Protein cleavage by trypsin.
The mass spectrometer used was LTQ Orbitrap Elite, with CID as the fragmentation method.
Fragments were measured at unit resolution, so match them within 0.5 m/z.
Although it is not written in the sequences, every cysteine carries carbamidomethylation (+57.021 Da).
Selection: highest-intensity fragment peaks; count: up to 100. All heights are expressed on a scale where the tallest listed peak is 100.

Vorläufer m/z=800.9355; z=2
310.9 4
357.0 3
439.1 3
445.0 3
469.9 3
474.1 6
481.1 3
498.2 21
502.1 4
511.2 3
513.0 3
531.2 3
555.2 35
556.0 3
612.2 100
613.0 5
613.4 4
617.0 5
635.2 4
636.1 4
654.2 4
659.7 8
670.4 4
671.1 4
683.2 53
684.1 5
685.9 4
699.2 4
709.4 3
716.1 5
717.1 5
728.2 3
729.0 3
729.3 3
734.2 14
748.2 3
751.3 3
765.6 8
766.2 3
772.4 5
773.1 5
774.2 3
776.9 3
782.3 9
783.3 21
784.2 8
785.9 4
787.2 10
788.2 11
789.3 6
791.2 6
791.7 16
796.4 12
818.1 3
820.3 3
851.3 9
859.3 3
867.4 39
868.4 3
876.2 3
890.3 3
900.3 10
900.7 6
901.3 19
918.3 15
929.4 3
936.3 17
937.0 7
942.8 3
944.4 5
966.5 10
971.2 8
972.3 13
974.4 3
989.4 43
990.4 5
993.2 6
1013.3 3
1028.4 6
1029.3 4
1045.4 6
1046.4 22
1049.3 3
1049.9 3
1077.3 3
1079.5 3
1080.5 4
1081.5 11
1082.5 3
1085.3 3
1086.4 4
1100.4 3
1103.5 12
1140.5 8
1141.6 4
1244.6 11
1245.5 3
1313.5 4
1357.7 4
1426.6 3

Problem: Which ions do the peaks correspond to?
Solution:
m/z 612.2: y6
m/z 683.2: y7
m/z 989.4: b9
m/z 867.4: y9
m/z 555.2: y5
m/z 1046.4: b10
m/z 498.2: y4
m/z 901.3: b8-NH3
m/z 791.7: precursor-H2O^2
m/z 918.3: b8
m/z 734.2: b6
m/z 972.3: b9-NH3
m/z 1103.5: b11
m/z 796.4: y8
m/z 1081.5: y11
m/z 1244.6: y12
m/z 788.2: b7-NH3
m/z 900.3: b8-H2O
m/z 966.5: y10
m/z 787.2: b7-H2O
m/z 1028.4: b10-H2O
m/z 789.3: b7-NH3 M+1
m/z 990.4: b9 M+1
m/z 716.1: b6-H2O
m/z 684.1: y7 M+1
m/z 613.0: y6 M+1
m/z 635.2: b5
m/z 1313.5: b13
m/z 1357.7: y13
m/z 502.1: b4-H2O
m/z 1086.4: b11-NH3
m/z 1085.3: b11-H2O
m/z 868.4: y9 M+1
m/z 1426.6: b14
m/z 357.0: b3
m/z 1245.5: y12 M+1
m/z 556.0: y5 M+1
m/z 1082.5: y11 M+1

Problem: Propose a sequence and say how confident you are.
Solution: ENLYDVALAGGPLLR (high, 99%)

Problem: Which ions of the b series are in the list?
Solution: b3, b5, b6, b8, b9, b10, b11, b13 and b14.

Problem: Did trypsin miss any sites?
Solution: There are none.

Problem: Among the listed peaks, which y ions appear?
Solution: y4, y5, y6, y7, y8, y9, y10, y11, y12 and y13.